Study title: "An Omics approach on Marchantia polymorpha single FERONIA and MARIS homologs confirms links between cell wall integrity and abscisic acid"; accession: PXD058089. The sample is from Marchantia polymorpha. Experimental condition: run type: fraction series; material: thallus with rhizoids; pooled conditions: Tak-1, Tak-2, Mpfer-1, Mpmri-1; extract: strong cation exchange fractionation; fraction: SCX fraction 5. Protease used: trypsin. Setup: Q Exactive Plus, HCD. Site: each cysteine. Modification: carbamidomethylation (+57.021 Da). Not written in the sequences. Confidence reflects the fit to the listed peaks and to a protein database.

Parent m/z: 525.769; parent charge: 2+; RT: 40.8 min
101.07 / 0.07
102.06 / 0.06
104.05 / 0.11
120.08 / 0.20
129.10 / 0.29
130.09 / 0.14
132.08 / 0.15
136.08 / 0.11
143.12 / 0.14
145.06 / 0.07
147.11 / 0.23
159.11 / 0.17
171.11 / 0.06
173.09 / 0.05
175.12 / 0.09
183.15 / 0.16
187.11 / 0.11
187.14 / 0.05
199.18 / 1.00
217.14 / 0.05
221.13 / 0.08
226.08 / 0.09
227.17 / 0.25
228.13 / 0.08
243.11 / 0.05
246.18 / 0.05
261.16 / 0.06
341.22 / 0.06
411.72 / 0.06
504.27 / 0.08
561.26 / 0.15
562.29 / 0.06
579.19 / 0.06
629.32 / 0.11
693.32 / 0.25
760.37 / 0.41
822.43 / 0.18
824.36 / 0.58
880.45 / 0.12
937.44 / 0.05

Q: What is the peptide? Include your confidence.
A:
1) LIMGM[Oxidation]NEVK 98%

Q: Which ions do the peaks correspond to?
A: E immonium = 102.06 | M immonium = 104.05 | y1-H2O = 129.10 | y1-NH3 = 130.09 | y1 = 147.11 | a2 = 199.18 | b2 = 227.17 | y2 = 246.18 | y6-CH4SO = 629.32 | y6 = 693.32 | y7-CH4SO = 760.37 | y7 = 824.36 | y8 = 937.44

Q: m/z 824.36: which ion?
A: The peak at m/z 824.36 comes from y7, that is, the last 7 residues (MGMNEVK), charge 1+.

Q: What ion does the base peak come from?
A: m/z 199.18 corresponds to a2, i.e. the first 2 residues (LI), charge 1+, minus CO.

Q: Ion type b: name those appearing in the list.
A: b2.